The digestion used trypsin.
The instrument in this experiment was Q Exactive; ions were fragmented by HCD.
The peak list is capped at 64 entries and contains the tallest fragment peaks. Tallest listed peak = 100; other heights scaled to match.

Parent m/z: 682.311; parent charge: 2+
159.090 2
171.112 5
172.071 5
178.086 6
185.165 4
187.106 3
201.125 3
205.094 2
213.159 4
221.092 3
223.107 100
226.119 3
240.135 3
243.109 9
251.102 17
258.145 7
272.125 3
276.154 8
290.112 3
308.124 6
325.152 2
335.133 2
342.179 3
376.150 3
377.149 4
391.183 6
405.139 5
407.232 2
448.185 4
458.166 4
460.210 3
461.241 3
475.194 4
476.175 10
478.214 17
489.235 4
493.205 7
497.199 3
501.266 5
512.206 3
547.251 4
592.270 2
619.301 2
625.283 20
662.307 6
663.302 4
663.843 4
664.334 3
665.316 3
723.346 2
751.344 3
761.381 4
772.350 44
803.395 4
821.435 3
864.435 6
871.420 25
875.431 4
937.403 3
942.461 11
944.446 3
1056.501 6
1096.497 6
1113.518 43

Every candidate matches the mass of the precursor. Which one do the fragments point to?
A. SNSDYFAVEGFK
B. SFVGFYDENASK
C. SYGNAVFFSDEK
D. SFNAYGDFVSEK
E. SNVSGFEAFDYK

The answer is C, SYGNAVFFSDEK. Ion types: b and y; matched: 0 for A, 1 for B, 13 for C, 3 for D and 3 for E.

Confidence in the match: secure
Peak labels: AV internal at 171.11 | GN internal at 172.07 | YG internal at 221.09 | a2 at 223.11 | GNA internal at 243.11 | b2 at 251.10 | y2-H2O at 258.15 | y2 at 276.15 | b3-H2O at 290.11 | b3 at 308.12 | YGN internal at 335.13 | GNAV internal at 342.18 | y3 at 391.18 | b4-NH3 at 405.14 | y4-H2O at 460.21 | b5-H2O at 475.19 | b5-NH3 at 476.18 | y4 at 478.21 | b5 at 493.21 | FFSD internal at 497.20 | b6 at 592.27 | y5 at 625.28 | y6 at 772.35 | y7 at 871.42 | y8 at 942.46 | y9 at 1056.50 | y10-NH3 at 1096.50 | y10 at 1113.52